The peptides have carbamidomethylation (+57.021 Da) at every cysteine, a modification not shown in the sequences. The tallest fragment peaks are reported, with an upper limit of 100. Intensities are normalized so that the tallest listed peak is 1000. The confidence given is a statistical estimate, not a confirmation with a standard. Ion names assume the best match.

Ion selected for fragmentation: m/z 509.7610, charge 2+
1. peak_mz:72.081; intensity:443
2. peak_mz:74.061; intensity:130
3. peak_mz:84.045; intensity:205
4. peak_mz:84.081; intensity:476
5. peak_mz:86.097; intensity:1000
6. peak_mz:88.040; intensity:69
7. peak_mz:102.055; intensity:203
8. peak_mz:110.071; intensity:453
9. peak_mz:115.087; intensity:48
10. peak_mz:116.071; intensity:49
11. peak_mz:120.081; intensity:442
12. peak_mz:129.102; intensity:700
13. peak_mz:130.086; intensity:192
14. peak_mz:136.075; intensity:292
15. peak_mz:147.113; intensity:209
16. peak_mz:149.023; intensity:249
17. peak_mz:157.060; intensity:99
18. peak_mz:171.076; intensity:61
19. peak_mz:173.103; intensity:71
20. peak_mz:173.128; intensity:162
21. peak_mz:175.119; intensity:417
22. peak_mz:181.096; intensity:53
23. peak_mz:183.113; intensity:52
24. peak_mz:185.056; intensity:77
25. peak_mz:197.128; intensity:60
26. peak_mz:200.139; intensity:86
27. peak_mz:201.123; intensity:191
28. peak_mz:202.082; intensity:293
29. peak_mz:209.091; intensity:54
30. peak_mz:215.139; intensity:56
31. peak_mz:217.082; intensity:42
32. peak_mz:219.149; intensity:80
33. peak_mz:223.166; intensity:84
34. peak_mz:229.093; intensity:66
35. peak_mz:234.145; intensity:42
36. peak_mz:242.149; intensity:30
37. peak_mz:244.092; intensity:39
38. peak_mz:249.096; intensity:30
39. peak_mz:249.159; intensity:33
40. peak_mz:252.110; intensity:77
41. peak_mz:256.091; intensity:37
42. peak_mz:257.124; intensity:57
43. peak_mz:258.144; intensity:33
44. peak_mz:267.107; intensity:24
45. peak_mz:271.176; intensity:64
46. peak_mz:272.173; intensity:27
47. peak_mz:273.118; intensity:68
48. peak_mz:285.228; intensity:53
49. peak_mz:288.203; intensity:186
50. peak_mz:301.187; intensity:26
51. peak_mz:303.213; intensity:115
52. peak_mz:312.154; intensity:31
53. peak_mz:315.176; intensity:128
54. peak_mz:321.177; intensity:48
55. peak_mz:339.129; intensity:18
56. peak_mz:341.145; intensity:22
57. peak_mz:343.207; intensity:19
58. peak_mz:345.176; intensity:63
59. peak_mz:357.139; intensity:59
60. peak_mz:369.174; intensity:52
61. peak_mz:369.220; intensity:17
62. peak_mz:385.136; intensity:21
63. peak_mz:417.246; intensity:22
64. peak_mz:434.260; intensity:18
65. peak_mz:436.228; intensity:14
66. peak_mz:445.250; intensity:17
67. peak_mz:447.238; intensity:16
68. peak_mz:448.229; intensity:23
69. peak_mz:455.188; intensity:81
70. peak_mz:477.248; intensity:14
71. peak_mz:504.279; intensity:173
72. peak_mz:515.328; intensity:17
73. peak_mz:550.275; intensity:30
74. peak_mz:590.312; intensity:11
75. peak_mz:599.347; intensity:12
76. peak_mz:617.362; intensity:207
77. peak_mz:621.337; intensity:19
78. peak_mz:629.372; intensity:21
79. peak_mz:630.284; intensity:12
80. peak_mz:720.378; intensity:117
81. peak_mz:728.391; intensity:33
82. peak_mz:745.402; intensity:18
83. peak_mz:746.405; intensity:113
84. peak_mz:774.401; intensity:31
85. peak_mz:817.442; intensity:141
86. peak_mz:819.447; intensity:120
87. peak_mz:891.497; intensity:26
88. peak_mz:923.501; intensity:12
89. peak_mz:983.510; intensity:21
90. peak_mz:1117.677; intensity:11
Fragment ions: immonium L/I 86.097, y1 175.119, b2 202.082, y5 617.362, immonium E-H2O 84.045, immonium E 102.055, y2 288.203, y4 504.279, y7 817.442, y6 746.405, b2-NH3 185.056, b3 273.118, y2-NH3 271.176, b3-NH3 256.091, y6-H2O 728.391, y3 417.246, b4-NH3 385.136, y5-H2O 599.347
Candidates, best first:
* SNAEISELR (prob. 0.99)
Modifications: none | Elemental formula: C41H71N13O17 | Error: -1.6 ppm | Explained intensity: 33% | Bond coverage: 7 of 8 | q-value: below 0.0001 | Species: Schistosoma mansoni | Observed mass: 1017.507 Da

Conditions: This one is from Schistosoma mansoni. Conditions of this sample: material: male posterior third (back end); time: adult, 45 days after mouse infection; sex: male. The peptides result from digestion with trypsin.